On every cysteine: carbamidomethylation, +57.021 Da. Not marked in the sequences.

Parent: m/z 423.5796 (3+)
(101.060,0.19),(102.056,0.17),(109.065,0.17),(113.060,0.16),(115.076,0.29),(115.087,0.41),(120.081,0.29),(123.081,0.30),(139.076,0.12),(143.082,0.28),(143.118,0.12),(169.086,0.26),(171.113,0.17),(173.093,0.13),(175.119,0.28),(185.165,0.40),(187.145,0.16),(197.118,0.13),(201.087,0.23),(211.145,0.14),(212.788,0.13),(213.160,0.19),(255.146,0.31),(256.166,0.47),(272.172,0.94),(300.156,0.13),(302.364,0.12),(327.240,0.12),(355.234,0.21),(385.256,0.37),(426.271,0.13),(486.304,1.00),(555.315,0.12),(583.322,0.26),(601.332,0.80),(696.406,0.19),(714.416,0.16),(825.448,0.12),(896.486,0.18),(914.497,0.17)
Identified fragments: 175.12 is y1, 272.17 is y2, 385.26 is y3, 486.30 is y4, 601.33 is y5, 714.42 is y6, 914.50 is y8, 143.08 is b2, 256.17 is b3, 355.23 is b4, 426.27 is b5, 555.32 is b6, 255.15 is y2-NH3, 583.32 is y5-H2O, 696.41 is y6-H2O, 825.45 is y7-H2O, 896.49 is y8-H2O, 115.09 is a2, 327.24 is a4, 143.12 is internal-VA-CO, 171.11 is internal-VA, 173.09 is internal-AE-CO, 185.17 is internal-LV-CO, 201.09 is internal-AE, 211.15 is internal-LP, 213.16 is internal-LV, 300.16 is internal-VAE, 102.06 is imm(E)
Proposed sequence: AALVAELDTLPR, secure
PTMs: none | Molecular formula: C56H97N15O18 | Calculated mass: 1267.7136 Da | Observed mass: 1267.717 Da | Order taken from the database: none

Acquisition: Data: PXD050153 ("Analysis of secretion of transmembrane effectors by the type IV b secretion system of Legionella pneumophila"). The sample derives from Legionella pneumophila. Enzyme: trypsin. Acquired on Q Exactive with HCD.